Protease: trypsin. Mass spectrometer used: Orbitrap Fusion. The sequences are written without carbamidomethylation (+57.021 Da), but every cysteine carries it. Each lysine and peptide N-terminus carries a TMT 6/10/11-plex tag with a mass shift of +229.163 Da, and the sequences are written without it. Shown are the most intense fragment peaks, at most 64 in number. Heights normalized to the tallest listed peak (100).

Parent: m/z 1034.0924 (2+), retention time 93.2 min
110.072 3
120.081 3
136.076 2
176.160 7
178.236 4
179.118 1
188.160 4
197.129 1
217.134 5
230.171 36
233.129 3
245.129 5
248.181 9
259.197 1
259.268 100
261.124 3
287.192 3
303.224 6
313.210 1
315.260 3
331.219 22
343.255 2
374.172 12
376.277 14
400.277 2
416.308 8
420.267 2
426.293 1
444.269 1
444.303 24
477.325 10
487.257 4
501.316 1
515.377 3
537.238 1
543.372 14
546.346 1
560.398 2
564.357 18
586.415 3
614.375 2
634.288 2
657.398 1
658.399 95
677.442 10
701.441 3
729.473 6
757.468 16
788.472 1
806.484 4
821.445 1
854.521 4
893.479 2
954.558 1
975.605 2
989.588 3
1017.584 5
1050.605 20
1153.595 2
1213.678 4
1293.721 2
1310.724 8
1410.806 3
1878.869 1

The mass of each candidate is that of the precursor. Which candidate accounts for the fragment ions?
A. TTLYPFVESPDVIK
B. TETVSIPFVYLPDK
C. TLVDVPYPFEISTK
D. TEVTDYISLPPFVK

The answer is TLVDVPYPFEISTK, option C.

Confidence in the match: almost certain, 99%
Fragment annotation:
658.399  b4
230.171  intact tag
444.303  b2
331.219  b1
1050.605  y7
564.357  y3
757.468  b5
376.277  y1
543.372  b3
374.172  int. PFE
477.325  y2
677.442  y4
1310.724  y9
416.308  a2
303.224  a1
729.473  a5
1017.584  b7
217.134  int. PF-CO
245.129  int. PF
806.484  y5
854.521  b6
487.257  int. PFEI
1213.678  y8
515.377  a3
233.129  int. PY-CO
989.588  a7
261.124  int. PY
120.081  Imm-F
136.076  Imm-Y
634.288  int. PYPFE
426.293  b2-H2O
537.238  int. YPFE
546.346  y3-H2O
788.472  y5-H2O
197.129  int. VP